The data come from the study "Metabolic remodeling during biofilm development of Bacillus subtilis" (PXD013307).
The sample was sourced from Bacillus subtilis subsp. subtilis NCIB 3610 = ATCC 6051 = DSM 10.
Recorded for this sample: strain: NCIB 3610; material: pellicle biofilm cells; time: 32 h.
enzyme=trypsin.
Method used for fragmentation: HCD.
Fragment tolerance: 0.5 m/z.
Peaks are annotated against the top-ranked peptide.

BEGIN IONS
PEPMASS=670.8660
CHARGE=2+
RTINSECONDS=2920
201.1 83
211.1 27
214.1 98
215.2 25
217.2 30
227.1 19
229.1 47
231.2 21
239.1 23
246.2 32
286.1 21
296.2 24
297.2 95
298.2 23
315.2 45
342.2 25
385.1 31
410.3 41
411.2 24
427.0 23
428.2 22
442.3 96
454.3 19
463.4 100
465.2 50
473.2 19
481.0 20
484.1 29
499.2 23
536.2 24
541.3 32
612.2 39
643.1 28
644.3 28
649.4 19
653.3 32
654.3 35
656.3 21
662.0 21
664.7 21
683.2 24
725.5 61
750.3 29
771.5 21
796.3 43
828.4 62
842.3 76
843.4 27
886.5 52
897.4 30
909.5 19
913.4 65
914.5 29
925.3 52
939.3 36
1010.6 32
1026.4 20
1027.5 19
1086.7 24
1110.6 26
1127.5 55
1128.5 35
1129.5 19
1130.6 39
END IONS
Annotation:
231.2: y2 +LV
842.3: y7
913.4: y8 +A
1026.4: y9 +L
1127.5: y10 +T
214.1: b2 +NV
315.2: b3 +T
499.2: b5 +LA
1110.6: b10
410.3: b4-H2O
662.0: p-H2O(2+)
843.4: y7 iso1
914.5: y8 iso1
1128.5: y10 iso1
Potential peptides:
* NVTLAPTHEFLV (0.99)
Mods: none | Monoisotopic mass: 1339.7136 Da | Precursor mass error: +2.9 ppm | Bonds covered: 5 of 11 | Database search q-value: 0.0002 | Protein: Phosphatase RapE inhibitor (phrE, O32025) | Residues: 33-44 | Precursor neutral mass: 1339.717 Da | Residues the ladder does not order: N1-V2, P6-F10, L11-V12